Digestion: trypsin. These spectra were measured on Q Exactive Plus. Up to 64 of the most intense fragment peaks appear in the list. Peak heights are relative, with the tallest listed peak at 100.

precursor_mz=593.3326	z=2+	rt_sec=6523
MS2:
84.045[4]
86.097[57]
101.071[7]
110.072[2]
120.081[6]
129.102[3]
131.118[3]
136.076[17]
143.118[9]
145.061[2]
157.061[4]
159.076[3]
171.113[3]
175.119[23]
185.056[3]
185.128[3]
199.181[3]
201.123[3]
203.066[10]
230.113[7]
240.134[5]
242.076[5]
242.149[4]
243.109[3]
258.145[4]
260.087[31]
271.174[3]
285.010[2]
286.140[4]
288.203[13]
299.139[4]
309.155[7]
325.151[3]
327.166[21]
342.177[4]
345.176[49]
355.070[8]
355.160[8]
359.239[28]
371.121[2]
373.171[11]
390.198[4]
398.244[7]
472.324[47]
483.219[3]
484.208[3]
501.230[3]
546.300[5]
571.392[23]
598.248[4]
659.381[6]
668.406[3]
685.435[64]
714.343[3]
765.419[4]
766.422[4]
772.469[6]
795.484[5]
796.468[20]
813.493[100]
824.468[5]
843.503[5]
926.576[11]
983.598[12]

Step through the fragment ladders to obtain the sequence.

The precursor is at m/z 593.3326, its charge is 2+, and its neutral mass is 1184.651 Da.

y series from the C-terminal end, starting value H2O + H+ (19.018):
y1 175.119: +156.101 = R
y2 288.203: +113.084 = L/I
y3 359.239: +71.036 = A
y4 472.324: +113.085 = L/I
y5 571.392: +99.068 = V
y6 685.435: +114.043 = N
y7 813.493: +128.058 = Q
y8 926.576: +113.083 = L/I
y9 983.598: +57.022 = G
Subtract the last y ion from the whole peptide (MH+): 202.06 = a gap consistent with A + M, or C + V, or D + S

From a start of one proton (1.007), the b ions read from the N-terminal end:
b2 203.066: +202.059 = a gap consistent with A + M, or C + V, or D + S
b3 260.087: +57.021 = G
b4 373.171: +113.084 = L/I
b5 501.230: +128.059 = Q
b7 714.343: +213.113 = a gap consistent with G + R, or N + V

From these steps alone: {202.059}GLQNVLALR. Read L as L or I.

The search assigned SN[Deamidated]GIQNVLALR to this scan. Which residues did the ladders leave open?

The gap of 202.059 is SN[Deamidated], calculated 202.059.
Its calculated mass is 1184.651 Da, and the precursor gives 1184.651.

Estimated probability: 0.99
What each peak is: 813.49 = y7; 685.44 = y6; 86.10 = immonium L/I; 345.18 = a4; 472.32 = y4; 260.09 = b3; 359.24 = y3; 571.39 = y5; 175.12 = y1; 796.47 = y7-NH3; 288.20 = y2; 983.60 = y9; 926.58 = y8; 373.17 = b4; 203.07 = b2; 143.12 = internal GI-CO; 355.16 = b4-H2O; 101.07 = immonium Q; 242.08 = b3-H2O; 286.14 = internal N[Deamidated]GI; 242.15 = internal IQ; 84.05 = immonium Q-NH3; 342.18 = internal QNV; 598.25 = b6-NH3; 483.22 = b5-H2O; 668.41 = y6-NH3; 185.13 = internal LA; 271.17 = y2-NH3; 243.11 = internal QN; 501.23 = b5; 171.11 = internal GI; 484.21 = b5-NH3; 714.34 = b7; 185.06 = b2-H2O